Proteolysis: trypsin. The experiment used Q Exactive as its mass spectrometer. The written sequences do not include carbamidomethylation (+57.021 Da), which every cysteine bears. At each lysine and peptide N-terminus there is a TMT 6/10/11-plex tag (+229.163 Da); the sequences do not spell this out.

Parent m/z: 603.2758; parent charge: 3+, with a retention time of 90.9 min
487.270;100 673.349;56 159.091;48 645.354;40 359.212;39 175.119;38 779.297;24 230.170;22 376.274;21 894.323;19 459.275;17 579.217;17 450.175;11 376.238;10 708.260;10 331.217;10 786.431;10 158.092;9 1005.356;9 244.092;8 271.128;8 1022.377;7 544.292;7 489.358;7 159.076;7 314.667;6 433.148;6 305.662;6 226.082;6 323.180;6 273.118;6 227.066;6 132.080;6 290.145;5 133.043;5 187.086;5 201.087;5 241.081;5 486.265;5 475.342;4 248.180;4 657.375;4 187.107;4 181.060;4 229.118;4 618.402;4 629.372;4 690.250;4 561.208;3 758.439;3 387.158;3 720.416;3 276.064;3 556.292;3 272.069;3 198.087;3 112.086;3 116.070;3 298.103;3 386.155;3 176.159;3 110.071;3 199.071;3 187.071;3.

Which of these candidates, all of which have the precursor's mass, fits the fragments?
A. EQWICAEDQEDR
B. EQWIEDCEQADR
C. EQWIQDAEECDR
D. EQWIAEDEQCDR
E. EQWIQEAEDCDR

Answer: C (EQWIQDAEECDR). In terms of matched b and y ions, the counts are 7 for A, 7 for B, 12 for C, 8 for D and 9 for E.

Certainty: 0.99
Explained peaks: {"imm(R-NH3)": 112.086, "imm(C(cam))": 133.043, "y1-NH3": 158.092, "DA-CO internal": 159.076, "imm(W)": 159.091, "y1": 175.119, "DA internal": 187.071, "AE internal": 201.087, "whole tag": 230.170, "QD internal": 244.092, "y2-NH3": 273.118, "CD internal": 276.064, "y2": 290.145, "a1": 331.217, "b1": 359.212, "y3-NH3": 433.148, "y3": 450.175, "a2": 459.275, "b2": 487.270, "y4-H2O": 561.208, "y4": 579.217, "a3": 645.354, "b3": 673.349, "y5-H2O": 690.250, "y5": 708.260, "a4": 758.439, "y6": 779.297, "b4": 786.431, "y7": 894.323, "y8-NH3": 1005.356, "y8": 1022.377}